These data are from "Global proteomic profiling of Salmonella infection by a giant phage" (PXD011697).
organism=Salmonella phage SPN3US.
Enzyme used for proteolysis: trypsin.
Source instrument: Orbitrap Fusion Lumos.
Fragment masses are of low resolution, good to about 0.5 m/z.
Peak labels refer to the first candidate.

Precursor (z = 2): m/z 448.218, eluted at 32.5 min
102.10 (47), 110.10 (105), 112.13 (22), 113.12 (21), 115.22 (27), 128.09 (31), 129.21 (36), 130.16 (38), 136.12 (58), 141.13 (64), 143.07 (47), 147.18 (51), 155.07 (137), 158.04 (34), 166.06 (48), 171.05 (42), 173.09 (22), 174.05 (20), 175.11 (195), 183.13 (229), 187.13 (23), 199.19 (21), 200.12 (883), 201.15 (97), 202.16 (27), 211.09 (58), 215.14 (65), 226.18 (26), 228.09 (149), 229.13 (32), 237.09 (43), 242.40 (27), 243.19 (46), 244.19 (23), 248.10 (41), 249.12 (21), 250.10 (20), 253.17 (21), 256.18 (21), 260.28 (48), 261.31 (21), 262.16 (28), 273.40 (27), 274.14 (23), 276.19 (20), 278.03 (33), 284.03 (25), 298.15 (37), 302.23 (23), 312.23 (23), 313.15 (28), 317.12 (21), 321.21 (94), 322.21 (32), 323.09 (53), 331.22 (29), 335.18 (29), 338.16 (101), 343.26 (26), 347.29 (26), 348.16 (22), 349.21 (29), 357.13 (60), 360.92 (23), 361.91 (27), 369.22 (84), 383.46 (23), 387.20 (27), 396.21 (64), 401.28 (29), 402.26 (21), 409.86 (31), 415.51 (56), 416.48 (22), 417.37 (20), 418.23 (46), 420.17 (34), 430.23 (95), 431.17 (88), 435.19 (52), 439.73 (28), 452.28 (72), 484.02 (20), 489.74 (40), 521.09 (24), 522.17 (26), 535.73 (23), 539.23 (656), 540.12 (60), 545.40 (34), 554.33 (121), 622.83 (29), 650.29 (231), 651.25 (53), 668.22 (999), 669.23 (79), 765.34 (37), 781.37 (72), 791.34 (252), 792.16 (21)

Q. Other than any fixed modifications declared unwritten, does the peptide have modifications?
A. No, there is none to report.

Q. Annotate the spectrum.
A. imm(Y) = 136.12, y1-17 = 158.04, y1 = 175.11, a2 = 200.12, b2-17 = 211.09, b2 = 228.09, y2-17 = 321.21, y2 = 338.16, b3 = 357.13, y3-17 = 435.19, y3 = 452.28, y4-17 = 522.17, y4 = 539.23, y4+i = 540.12, y5-18 = 650.29, y5 = 668.22, y5+i = 669.23, y6 = 781.37

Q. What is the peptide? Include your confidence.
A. NLESNYR
Match confidence: 99%

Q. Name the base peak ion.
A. That peak, m/z 668.22, is y5: the last 5 residues (ESNYR), charge 1+.

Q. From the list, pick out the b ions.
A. b2 and b3.